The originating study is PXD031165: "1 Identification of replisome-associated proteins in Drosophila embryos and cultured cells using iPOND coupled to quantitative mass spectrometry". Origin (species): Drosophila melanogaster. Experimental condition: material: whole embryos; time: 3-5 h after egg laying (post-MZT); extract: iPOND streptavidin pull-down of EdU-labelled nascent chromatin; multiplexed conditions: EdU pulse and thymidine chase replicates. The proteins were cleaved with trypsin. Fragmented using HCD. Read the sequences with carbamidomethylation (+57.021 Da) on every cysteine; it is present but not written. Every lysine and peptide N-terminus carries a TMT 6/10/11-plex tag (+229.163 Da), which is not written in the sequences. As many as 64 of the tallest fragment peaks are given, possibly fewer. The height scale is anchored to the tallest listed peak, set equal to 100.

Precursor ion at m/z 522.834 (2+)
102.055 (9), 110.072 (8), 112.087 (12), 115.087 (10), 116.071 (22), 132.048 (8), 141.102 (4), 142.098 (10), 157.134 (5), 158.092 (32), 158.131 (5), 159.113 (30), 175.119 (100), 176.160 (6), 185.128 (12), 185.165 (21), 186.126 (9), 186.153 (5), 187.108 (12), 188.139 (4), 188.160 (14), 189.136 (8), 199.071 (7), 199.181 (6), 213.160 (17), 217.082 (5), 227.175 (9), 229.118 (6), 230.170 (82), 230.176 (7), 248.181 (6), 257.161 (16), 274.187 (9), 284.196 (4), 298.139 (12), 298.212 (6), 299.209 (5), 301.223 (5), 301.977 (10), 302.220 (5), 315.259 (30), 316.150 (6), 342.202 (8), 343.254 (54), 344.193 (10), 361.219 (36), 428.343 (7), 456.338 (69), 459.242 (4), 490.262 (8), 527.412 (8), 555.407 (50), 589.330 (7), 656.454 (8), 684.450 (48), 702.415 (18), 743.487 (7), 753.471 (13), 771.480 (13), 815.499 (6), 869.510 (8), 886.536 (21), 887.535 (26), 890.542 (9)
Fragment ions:
* 102.06 = imm(E)
* 112.09 = imm(R-NH3)
* 158.09 = y1-NH3
* 159.11 = int SV-CO
* 175.12 = y1
* 185.17 = int LV-CO
* 187.11 = int SV
* 199.07 = int ES-H2O
* 213.16 = int LV
* 217.08 = int ES
* 229.12 = int VE
* 230.17 = cleaved tag
* 257.16 = y2-NH3
* 274.19 = y2
* 298.14 = int VES-H2O
* 315.26 = a1
* 316.15 = int VES
* 342.20 = int LVE
* 343.25 = b1
* 344.19 = y3-NH3
* 361.22 = y3
* 428.34 = a2
* 456.34 = b2
* 490.26 = y4
* 527.41 = a3
* 555.41 = b3
* 589.33 = y5
* 656.45 = a4
* 684.45 = b4
* 702.42 = y6
* 743.49 = a5
* 753.47 = b5-H2O
* 771.48 = b5
Peptide call: LLVESVR
Confidence: medium
Also possible: LIVESVR, very low
These differ only by I and L, which have the same mass.
Precursor neutral mass: 1043.653 Da